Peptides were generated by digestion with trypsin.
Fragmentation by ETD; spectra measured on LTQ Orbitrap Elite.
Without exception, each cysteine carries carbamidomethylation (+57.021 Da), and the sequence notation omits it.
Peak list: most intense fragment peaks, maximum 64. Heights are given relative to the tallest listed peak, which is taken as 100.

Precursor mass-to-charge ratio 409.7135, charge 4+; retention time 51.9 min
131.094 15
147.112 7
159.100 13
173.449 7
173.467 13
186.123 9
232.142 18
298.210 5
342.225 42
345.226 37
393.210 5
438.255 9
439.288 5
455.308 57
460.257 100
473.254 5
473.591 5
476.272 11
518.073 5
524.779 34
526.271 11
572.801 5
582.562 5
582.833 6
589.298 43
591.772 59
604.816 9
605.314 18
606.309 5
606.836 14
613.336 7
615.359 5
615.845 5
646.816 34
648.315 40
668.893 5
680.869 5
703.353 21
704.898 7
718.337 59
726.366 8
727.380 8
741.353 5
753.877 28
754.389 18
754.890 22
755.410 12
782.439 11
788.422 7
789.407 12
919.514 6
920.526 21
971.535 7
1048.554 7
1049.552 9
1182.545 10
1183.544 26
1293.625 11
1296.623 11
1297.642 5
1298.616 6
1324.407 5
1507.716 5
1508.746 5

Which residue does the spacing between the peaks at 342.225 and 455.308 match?
Delta = 113.083; match: leucine or isoleucine (L/I) (residue mass 113.084).

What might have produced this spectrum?
APRLEPTHEEDLTK (confidence 99%)

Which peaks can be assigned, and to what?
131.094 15 z1
147.112 7 y1
159.100 13 unknown
173.449 7 unknown
173.467 13 unknown
186.123 9 c2
232.142 18 z2
298.210 5 unknown
342.225 42 c3
345.226 37 z3
393.210 5 c10 3+
438.255 9 unknown
439.288 5 unknown
455.308 57 c4
460.257 100 z4
473.254 5 unknown
473.591 5 unknown
476.272 11 y4
518.073 5 unknown
524.779 34 c9 2+
526.271 11 unknown
572.801 5 unknown
582.562 5 unknown
582.833 6 unknown
589.298 43 z5
591.772 59 z10 2+
604.816 9 unknown
605.314 18 y5
606.309 5 unknown
606.836 14 unknown
613.336 7 unknown
615.359 5 unknown
615.845 5 unknown
646.816 34 c11 2+
648.315 40 z11 2+
668.893 5 unknown
680.869 5 unknown
703.353 21 c12 2+
704.898 7 unknown
718.337 59 z6
726.366 8 z12 2+
727.380 8 unknown
741.353 5 unknown
753.877 28 c13 2+
754.389 18 unknown
754.890 22 unknown
755.410 12 unknown
782.439 11 c7
788.422 7 unknown
789.407 12 unknown
919.514 6 c8
920.526 21 unknown
971.535 7 unknown
1048.554 7 c9
1049.552 9 c9 isotope
1182.545 10 z10
1183.544 26 z10+H
1293.625 11 unknown
1296.623 11 unknown
1297.642 5 unknown
1298.616 6 unknown
1324.407 5 unknown
1507.716 5 unknown
1508.746 5 unknown

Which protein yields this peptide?
N-terminal EF-hand calcium-binding protein 3 (Necab3, Q9D6J4), residues 233 to 246.